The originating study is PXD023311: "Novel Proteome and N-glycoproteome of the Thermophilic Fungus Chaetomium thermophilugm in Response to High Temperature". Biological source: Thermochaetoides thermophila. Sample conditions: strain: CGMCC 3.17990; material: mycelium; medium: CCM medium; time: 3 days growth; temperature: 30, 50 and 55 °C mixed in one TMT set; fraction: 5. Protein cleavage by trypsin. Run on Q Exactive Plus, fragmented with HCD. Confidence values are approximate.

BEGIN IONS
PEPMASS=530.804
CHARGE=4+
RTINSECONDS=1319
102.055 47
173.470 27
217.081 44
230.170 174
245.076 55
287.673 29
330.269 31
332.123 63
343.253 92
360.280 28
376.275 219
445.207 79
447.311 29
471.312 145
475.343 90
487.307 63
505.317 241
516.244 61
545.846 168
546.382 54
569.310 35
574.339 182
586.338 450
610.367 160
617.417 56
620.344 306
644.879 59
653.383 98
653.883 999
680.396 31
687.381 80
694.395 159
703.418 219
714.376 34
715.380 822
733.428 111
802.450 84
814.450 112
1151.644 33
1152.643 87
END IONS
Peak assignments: {"102.06": "imm(E)", "217.08": "SE internal", "230.17": "cleaved tag", "245.08": "DE internal", "343.25": "b1", "376.28": "y1", "471.31": "b2", "487.31": "y2-H2O", "505.32": "y2", "545.85": "y5++", "569.31": "b3-NH3", "574.34": "SEK[TMT6plex] internal", "586.34": "b3", "610.37": "y6++", "620.34": "y3", "644.88": "y7-H2O++", "653.88": "y7++", "694.40": "b8++", "703.42": "y8++", "715.38": "b4", "733.43": "y4", "814.45": "b5"}
Best match: [TMT6plex]-LQDEVSEK[TMT6plex]IDEK[TMT6plex] (high)
Modifications: a TMT 6/10/11-plex tag on the N-terminus, a TMT 6/10/11-plex tag on K8 and a TMT 6/10/11-plex tag on K12
Molecular formula: C84[13C]12H161N18[15N]3O31
Calculated monoisotopic mass: 2119.1981 Da
Explained intensity: 83%
Backbone bonds with an ion: 11 of 11
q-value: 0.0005
Source protein: LysM domain-containing protein (CTHT_0025200, G0S5W8)
Protein positions: 88-99
Taxon: Chaetomium thermophilum
Stretches of unproven order: none